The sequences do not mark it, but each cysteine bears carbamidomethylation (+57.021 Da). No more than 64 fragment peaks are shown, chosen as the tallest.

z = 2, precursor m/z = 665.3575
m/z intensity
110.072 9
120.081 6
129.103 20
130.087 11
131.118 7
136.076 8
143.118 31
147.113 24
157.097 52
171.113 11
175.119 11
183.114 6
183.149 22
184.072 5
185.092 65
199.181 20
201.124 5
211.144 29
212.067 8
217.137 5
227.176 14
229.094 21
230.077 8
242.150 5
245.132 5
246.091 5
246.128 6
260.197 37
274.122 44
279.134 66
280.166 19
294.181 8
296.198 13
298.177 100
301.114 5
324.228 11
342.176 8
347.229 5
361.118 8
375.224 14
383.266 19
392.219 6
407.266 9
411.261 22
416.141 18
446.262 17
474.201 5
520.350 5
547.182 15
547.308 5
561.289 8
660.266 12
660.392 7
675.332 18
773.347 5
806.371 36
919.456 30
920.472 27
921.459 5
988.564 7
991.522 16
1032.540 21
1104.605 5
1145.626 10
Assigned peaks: 298.177 b3, 185.092 b2, 157.097 a2, 260.197 y2, 806.371 y7, 919.456 y8, 211.144 internal PL, 147.113 y1, 183.149 internal PL-CO, 411.261 b4, 1032.540 y9, 199.181 internal LI-CO, 129.103 y1-H2O, 383.266 a4, 280.166 b3-H2O, 416.141 internal NDAD, 675.332 y6, 446.262 y4, 227.176 internal LI, 375.224 y3, 130.087 y1-NH3, 324.228 internal PLI, 1145.626 y10, 561.289 y5, 230.077 internal ND, 361.118 internal MND, 217.137 internal IM-CO, 246.091 internal MN, 474.201 internal IMND, 301.114 internal NDA, 245.132 internal IM
Call: SPLIIMNDADLK (0.99)
Formula: C58H100N14O19S | Error: -0.4 ppm | Bond coverage: 10 of 11 | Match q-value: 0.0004 | Order not shown by the fragments: S1-P2

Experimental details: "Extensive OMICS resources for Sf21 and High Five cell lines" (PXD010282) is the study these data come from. The study covers Spodoptera frugiperda and Trichoplusia ni. Sample details: strain: Sf21; material: cells; extract: tryptic peptides, high pH reversed-phase prefractionated; method: MaxQuant Andromeda peak list, HCD FTMS. Digestion protease: trypsin. Fragment peaks have been charge-reduced to 1+ wherever their charge could be determined.